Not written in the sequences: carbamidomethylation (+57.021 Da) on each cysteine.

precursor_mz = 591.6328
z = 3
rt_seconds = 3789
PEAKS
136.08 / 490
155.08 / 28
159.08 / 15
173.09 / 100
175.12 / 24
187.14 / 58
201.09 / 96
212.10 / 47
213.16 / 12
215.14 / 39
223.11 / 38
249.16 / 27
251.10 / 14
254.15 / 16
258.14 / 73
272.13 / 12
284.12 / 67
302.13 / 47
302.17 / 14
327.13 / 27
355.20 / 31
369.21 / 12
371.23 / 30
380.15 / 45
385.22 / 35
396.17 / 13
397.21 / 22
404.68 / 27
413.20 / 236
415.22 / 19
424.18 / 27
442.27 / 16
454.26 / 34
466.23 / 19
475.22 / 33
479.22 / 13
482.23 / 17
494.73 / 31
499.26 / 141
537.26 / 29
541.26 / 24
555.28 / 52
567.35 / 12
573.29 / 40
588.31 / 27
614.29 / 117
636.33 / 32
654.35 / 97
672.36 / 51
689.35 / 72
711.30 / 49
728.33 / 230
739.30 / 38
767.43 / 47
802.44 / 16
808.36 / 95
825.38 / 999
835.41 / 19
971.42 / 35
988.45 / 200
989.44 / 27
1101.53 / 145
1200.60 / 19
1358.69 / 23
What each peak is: y1+ +R at 175.12, y2+ +D(-h2o) at 272.13, y3+ +L at 385.22, y4+ +N at 499.26, y5+ +D at 614.29, y6+ +N at 728.33, y7+ +P at 825.38, y7++ at 413.20, y8+ +Y at 988.45, y8++ at 494.73, y9+ +L at 1101.53, y10+ +V at 1200.60, y11++ +A at 636.33, y12+ +S at 1358.69, b2+ +AE at 201.09, b3+ +T at 302.13, b4+ +I at 415.22, b6+ +SA at 573.29, b7+ +V at 672.36, y4-NH3+ at 482.23, y6-NH3+ at 711.30, y7-NH3+ at 808.36, y7-NH3++ at 404.68, y8-NH3+ at 971.42, b3-H2O+ at 284.12, b4-H2O+ at 397.21, b6-H2O+ at 555.28, b7-H2O+ at 654.35, b8-H2O+ at 767.43, a2+ at 173.09, internal-SA at 159.08, internal-TI-CO at 187.14, internal-PN at 212.10, internal-VL at 213.16, internal-TI at 215.14, internal-SAV at 258.14, internal-TIS at 302.17, internal-PND at 327.13, internal-ISAV at 371.23, immonium Y at 136.08
Putative peptide: AETISAVLYPNDNLD(-h2o)R 0.90
Modifications: dehydration on D15
Elemental formula: C77H121N21O27
Theoretical neutral mass: 1771.8741 Da
Precursor mass error: +1.4 ppm
Explained intensity: 86%
Backbone bonds with an ion: 14 of 15
Source protein: Alpha-1,4 glucan phosphorylase (SMACR_09126, A0A8S8ZGG3)
Organism: Sordaria macrospora
Precursor neutral mass: 1771.877 Da
Order taken from the database: A1-E2

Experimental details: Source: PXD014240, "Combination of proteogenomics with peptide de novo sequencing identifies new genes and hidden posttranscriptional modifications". This one is from Sordaria macrospora. Experimental condition: strain: R19027 (wild type); genotype: wild type; genome: PRJNA391581; material: mycelium; time: 7 days; medium: BMM liquid medium; method: trypsin digestion, pH 8. The protease here was trypsin.